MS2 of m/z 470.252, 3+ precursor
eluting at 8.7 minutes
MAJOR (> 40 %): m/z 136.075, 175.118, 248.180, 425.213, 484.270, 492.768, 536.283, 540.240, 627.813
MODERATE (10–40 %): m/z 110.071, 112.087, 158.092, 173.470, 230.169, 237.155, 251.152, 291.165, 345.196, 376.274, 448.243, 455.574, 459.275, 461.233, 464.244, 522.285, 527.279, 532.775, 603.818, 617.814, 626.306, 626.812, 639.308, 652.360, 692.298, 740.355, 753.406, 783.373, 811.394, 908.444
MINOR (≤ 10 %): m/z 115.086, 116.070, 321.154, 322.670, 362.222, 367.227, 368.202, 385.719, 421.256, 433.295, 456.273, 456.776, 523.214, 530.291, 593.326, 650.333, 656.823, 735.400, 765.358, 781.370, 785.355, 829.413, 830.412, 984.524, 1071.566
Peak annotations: 175.118 = y1 +R; 425.213 = y3 +SY; 540.240 = y4 +D; 639.308 = y5 +V; 740.355 = y6 +T; 811.394 = y7 +A; 908.444 = y8 +P; 532.775 = y9²⁺ +R; 345.196 = b1 +[TMT6plex]-D; 251.152 = b2²⁺ +R; 385.719 = b5²⁺ +PAT; 984.524 = b7 +VD; 492.768 = b7²⁺; 1071.566 = b8 +S; 536.283 = b8²⁺; 617.814 = b9²⁺ +Y; 158.092 = y1-NH3; 321.154 = y2-NH3; 523.214 = y4-NH3; 484.270 = b2-NH3; 291.165 = b3-NH3²⁺; 652.360 = b4-NH3; 753.406 = b5-NH3; 527.279 = b8-H2O²⁺; 464.244 = precursor-H2O³⁺; 112.087 = imm(R-NH3); 136.075 = imm(Y); 230.169 = tag ion
Matches:
1) [TMT6plex]-DRPATVDSYR, probability 90%
PTMs: a TMT 6/10/11-plex tag on the N-terminus; Calculated mass: 1407.7309 Da; Bonds covered: 9 of 9; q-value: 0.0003; From protein: Uncharacterized protein (CTHT_0059960, G0SEW7); Protein positions: 570-579; Measured neutral mass: 1407.734 Da

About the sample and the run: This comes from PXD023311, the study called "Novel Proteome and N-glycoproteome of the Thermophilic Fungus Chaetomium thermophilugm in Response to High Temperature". The biological source of the sample is Thermochaetoides thermophila. The sample: strain: CGMCC 3.17990; material: mycelium; medium: CCM medium; time: 3 days growth; temperature: 30, 50 and 55 °C mixed in one TMT set; fraction: 11. The sample was digested using trypsin. Spectra from Q Exactive Plus, fragmentation method HCD.